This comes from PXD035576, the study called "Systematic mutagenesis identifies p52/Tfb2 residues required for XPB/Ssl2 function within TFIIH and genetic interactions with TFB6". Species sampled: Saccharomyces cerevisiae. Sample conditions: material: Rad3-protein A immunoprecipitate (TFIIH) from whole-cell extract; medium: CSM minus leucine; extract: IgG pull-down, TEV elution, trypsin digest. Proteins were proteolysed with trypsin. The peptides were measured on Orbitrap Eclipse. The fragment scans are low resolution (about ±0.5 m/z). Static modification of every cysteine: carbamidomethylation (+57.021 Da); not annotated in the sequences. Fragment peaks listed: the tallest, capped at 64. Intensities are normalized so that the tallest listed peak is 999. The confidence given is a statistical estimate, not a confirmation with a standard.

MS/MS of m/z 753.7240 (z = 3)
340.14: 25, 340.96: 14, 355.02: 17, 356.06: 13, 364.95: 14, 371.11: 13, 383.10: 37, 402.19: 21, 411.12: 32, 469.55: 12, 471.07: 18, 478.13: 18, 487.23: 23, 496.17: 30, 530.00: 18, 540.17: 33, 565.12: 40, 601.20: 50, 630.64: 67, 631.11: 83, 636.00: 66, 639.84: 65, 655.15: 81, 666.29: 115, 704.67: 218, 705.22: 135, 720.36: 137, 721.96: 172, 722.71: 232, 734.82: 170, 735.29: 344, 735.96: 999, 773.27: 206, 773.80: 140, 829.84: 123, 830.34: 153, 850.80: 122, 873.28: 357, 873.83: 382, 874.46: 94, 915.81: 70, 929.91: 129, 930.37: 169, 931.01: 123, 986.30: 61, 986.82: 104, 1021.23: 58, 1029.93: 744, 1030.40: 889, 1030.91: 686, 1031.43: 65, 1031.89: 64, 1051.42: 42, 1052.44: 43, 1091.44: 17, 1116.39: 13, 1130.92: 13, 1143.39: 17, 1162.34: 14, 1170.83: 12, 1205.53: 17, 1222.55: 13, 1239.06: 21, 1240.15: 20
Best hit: TVSLLSLTIAYQMHYPEHR
Conf.: 99%
Lower-ranked matches: nothing close
Modified residues: none
Formula: C102H159N27O29S
Intensity explained: 32%
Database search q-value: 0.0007
Taxon: Saccharomyces cerevisiae
Neutral mass: 2258.150 Da
Marked peaks:
ion	m/z
y9^2+	631.11
y10^2+	666.29
y11^2+	722.71
y12^2+	773.27
y13^2+	830.34
y14^2+	873.83
y15^2+	930.37
y16^2+	986.82
y17^2+	1030.40
y18^3+	720.36
b6	601.20
y17-H2O^2+	1021.23
b4-H2O	383.10
b5-H2O	496.17